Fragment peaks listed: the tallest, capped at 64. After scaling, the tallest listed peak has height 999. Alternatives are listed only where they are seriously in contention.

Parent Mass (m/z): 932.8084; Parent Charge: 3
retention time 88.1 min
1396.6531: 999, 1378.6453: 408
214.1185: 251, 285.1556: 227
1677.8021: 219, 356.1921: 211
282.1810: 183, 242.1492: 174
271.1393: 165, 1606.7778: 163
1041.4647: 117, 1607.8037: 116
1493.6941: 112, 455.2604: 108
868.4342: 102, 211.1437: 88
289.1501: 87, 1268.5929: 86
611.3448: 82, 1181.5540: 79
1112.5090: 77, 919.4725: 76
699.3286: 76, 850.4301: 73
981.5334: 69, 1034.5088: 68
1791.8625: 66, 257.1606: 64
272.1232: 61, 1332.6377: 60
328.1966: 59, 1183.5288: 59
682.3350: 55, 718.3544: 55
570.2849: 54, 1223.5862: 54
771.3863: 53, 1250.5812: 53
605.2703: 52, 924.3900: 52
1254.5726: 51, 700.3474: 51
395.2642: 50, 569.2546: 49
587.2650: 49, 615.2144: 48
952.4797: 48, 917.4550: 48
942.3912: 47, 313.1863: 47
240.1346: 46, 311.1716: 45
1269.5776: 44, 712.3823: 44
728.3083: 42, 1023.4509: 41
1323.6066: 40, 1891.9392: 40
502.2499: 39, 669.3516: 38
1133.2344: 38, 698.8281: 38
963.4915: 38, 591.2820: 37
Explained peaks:
| m/z | ion |
|---|---|
| 211.1437 | int. PI |
| 214.1185 | b3 |
| 242.1492 | int. LQ |
| 257.1606 | a4 |
| 271.1393 | y3-H2O |
| 272.1232 | y3-NH3 |
| 282.1810 | int. PIA |
| 285.1556 | b4 |
| 289.1501 | y3 |
| 313.1863 | int. LQA |
| 328.1966 | a5 |
| 356.1921 | b5 |
| 395.2642 | int. PIAL |
| 455.2604 | b6 |
| 570.2849 | b7 |
| 591.2820 | b12++ |
| 669.3516 | b8 |
| 698.8281 | b14++ |
| 1034.5088 | b11 |
| 1181.5540 | b12 |
| 1250.5812 | b13-H2O |
| 1268.5929 | b13 |
| 1378.6453 | b14-H2O |
| 1396.6531 | b14 |
| 1493.6941 | b15 |
| 1606.7778 | b16 |
| 1677.8021 | b17 |
| 1891.9392 | b19 |
Likeliest peptide: AAAAAVDVLHDM(+15.99)SQPIALTDTSSLLQAA (0.98)
Formula: C119H198N32O43S; Calculated monoisotopic mass: 2795.4011 Da; Error: +0.8 ppm; Share of listed intensity explained: 66%; Bond coverage: 15 of 27; Source protein: T-complex protein 1 subunit delta (SMACR_00605, A0A8S8ZHD3); Organism: Sordaria macrospora; Observed mass: 2795.403 Da; Peptide ends: one end was not made by the enzyme

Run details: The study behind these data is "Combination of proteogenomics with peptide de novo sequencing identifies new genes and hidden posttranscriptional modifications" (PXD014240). Sample from Sordaria macrospora. Recorded for this sample: strain: R19027 (wild type); genotype: wild type; genome: PRJNA391581; material: mycelium; time: 7 days; medium: BMM liquid medium; method: trypsin digestion, pH 8. Protein digestion was performed with trypsin.